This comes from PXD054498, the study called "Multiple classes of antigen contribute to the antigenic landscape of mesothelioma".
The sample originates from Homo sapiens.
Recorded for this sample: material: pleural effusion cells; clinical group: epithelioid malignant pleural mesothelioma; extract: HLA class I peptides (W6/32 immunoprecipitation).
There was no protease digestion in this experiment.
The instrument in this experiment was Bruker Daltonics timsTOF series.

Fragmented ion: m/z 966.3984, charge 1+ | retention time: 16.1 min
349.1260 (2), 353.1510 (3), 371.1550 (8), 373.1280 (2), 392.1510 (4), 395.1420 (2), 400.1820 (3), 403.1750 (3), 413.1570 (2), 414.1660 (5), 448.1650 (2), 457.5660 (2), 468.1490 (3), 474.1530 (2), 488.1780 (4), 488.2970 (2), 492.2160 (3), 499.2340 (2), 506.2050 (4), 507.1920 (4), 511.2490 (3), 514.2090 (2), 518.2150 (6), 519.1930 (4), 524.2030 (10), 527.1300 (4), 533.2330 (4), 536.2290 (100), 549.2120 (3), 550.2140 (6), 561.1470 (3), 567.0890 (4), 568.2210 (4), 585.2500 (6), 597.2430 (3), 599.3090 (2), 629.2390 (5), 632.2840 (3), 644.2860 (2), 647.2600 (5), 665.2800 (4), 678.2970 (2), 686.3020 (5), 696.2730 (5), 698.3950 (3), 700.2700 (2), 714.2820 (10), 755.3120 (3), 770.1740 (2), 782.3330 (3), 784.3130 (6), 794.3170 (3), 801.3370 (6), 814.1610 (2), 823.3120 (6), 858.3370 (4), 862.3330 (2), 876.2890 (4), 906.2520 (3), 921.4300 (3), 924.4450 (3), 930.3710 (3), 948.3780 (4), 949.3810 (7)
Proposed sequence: ATEEPGESF [0.99]
Monoisotopic mass: 965.3978 Da | Explained intensity: 50% | Cleavages seen: 6 of 8 | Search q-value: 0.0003 | Source protein: Interleukin-32 (IL32, P24001) | Organism: Homo sapiens | Measured neutral mass: 965.391 Da | Residues the ladder does not order: A1-T2, P5-G6
Explained peaks: y5 (536.2290) | b7 (714.2820) | int PGES (371.1550) | p-NH3 (949.3810) | b8 (801.3370) | b6 (585.2500) | y5-H2O (518.2150) | b7-H2O (696.2730) | y6-H2O (647.2600) | a7 (686.3020) | p-H2O (948.3780) | y6 (665.2800) | y7 (794.3170) | b4-H2O (413.1570)